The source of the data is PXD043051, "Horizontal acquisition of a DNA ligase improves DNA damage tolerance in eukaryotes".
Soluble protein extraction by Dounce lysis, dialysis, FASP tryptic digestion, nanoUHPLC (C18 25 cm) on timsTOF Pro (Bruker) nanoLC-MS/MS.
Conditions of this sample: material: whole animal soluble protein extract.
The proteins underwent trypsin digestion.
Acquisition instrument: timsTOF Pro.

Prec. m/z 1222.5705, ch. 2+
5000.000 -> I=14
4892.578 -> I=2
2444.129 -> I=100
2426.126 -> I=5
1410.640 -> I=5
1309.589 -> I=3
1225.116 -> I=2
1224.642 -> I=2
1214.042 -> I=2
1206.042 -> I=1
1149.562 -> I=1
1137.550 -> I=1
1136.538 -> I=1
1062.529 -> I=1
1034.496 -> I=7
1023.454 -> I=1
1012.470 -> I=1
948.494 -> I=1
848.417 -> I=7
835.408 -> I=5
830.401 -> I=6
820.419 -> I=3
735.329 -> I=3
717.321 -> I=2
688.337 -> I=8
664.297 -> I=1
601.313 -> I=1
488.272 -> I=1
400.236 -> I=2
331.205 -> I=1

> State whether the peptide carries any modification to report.
Yes, list carbamidomethylation on C11.

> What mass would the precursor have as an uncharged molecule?
Neutral mass: 2443.126 Da; formula: (m/z − 1.00728) × 2.

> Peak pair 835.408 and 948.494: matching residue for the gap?
Measured gap 113.086 versus residue mass 113.084: a match to leucine or isoleucine (L/I).

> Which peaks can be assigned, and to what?
400.236 is y3 +PQR, 601.313 is y5 +NS, 688.337 is y6 +S, 835.408 is y7 +F, 948.494 is y8 +L, 1062.529 is y9 +N, 1149.562 is y10 +S, 1309.589 is y11 +C[+57.0215], 1410.640 is y12 +T, 1012.470 is y17^2, 664.297 is b6, 735.329 is b7 +A, 848.417 is b8 +L, 1034.496 is b9 +W, 717.321 is b7-H2O, 830.401 is b8-H2O, 820.419 is a8, 1214.042 is prec-NH3^2, 2444.129 is prec

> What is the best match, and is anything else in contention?
GYSLNEALWTC[+57.0215]SNLFSNSPQR
How sure: 0.99

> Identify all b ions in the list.
b6, b7, b8 and b9.